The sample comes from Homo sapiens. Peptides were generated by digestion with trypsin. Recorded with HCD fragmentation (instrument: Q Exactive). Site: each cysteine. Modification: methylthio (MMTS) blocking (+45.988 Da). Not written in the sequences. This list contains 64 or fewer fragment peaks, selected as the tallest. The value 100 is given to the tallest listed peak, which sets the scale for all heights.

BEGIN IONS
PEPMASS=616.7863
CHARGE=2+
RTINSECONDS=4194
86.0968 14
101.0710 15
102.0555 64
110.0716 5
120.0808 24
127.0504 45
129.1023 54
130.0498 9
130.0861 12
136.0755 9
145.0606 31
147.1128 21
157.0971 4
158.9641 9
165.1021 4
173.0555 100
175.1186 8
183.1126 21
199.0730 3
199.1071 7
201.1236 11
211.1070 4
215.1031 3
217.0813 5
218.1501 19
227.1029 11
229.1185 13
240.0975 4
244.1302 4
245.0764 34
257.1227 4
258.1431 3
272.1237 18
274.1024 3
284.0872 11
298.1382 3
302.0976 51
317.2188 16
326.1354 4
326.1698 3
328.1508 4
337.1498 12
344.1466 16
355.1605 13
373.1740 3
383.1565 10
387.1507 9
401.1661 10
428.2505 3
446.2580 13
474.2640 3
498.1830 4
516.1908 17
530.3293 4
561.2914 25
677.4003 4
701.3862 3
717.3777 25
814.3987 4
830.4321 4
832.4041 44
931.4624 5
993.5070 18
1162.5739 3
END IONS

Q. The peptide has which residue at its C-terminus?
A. That is lysine (K).

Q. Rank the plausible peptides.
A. GDEVDGVDEVAK
Est. probability: 99%

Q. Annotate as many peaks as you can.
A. [(102.0555, "immonium E"), (129.1023, "y1-H2O"), (130.0861, "y1-NH3"), (145.0606, "a2"), (147.1128, "y1"), (157.0971, "internal GV"), (173.0555, "b2"), (201.1236, "y2-NH3"), (211.1070, "internal EV-H2O"), (215.1031, "internal VD"), (217.0813, "internal DE-CO"), (218.1501, "y2"), (229.1185, "internal EV"), (245.0764, "internal DE"), (272.1237, "internal VDG"), (274.1024, "a3"), (284.0872, "b3-H2O"), (302.0976, "b3"), (317.2188, "y3"), (326.1354, "internal DEV-H2O"), (344.1466, "internal DEV"), (373.1740, "a4"), (383.1565, "b4-H2O"), (387.1507, "internal DGVD"), (401.1661, "b4"), (428.2505, "y4-H2O"), (446.2580, "y4"), (498.1830, "b5-H2O"), (516.1908, "b5"), (561.2914, "y5"), (717.3777, "y7"), (814.3987, "y8-H2O"), (832.4041, "y8"), (931.4624, "y9")]

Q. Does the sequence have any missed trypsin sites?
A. The peptide contains none.

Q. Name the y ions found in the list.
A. y1, y2, y3, y4, y5, y7, y8 and y9.

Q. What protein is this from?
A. Poly [ADP-ribose] polymerase 1 (PARP1, P09874), residues 210 to 221.